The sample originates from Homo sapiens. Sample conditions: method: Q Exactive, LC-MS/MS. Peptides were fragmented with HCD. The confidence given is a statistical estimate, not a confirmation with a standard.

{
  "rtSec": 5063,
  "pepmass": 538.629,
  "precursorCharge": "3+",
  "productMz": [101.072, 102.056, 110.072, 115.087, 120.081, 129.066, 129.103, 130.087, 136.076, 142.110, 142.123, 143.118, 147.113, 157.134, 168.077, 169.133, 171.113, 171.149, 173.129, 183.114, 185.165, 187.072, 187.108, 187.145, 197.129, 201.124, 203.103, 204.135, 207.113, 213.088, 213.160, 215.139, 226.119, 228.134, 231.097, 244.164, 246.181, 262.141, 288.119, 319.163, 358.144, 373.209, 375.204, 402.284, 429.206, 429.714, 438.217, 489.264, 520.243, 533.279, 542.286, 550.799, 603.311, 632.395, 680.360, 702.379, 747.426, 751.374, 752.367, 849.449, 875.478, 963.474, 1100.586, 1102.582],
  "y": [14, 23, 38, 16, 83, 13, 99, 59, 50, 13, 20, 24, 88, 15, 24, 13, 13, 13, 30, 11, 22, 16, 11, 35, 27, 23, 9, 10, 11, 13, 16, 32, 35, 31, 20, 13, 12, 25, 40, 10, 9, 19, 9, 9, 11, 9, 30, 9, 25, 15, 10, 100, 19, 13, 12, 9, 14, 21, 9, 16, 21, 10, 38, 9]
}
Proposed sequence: ITEGIPQQDMVRVK
Estimated probability: 0.99
Modifications: none
Theoretical neutral mass: 1612.8607 Da
Share of listed intensity explained: 43%
Taxon: Homo sapiens
Stretches of unproven order: I1-T2, E3-I5, P6-Q7, M10-V11
Identified fragments:
- y(1)+, 147.113
- y(2)+, 246.181
- y(3)+, 402.284
- y(5)+, 632.395
- y(6)+, 747.426
- y(7)+, 875.478
- y(9)+, 1100.586
- y(9)++, 550.799
- b(2)+, 215.139
- y(1)-H2O+, 129.103
- y(1)-NH3+, 130.087
- y(9)-NH3++, 542.286
- b(2)-H2O+, 197.129
- b(8)-H2O+, 849.449
- a(2)+, 187.145
- int(TEG), 288.119
- imm(Q), 101.072
- imm(E), 102.056